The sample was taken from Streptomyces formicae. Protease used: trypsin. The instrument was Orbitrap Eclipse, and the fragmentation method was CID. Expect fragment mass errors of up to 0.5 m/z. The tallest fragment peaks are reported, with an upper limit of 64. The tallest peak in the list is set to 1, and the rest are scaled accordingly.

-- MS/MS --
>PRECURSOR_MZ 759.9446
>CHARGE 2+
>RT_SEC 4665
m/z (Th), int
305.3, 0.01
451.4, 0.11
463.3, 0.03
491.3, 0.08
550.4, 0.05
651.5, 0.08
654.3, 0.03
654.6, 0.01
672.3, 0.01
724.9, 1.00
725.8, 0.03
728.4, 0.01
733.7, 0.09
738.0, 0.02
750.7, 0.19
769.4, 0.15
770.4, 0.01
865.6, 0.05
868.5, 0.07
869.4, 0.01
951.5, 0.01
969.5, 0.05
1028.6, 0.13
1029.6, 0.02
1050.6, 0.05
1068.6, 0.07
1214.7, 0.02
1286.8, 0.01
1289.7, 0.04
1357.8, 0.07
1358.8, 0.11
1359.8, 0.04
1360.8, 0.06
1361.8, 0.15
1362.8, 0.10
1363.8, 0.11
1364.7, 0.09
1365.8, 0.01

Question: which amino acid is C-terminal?
It is lysine (K).

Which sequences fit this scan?
(tmtpro)-WYDVTVK(tmtpro), 99%

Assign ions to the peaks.
b3 769.4
y6 1028.6
y1 451.4
b1 491.3
y3 651.5
b6 1068.6
b4 868.5
y5 865.6
y2 550.4
b5 969.5
b6-H2O 1050.6
b2 654.3
a1 463.3
y6 iso1 1029.6
b4 iso1 869.4
b3 iso1 770.4
b5-H2O 951.5

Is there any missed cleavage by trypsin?
None.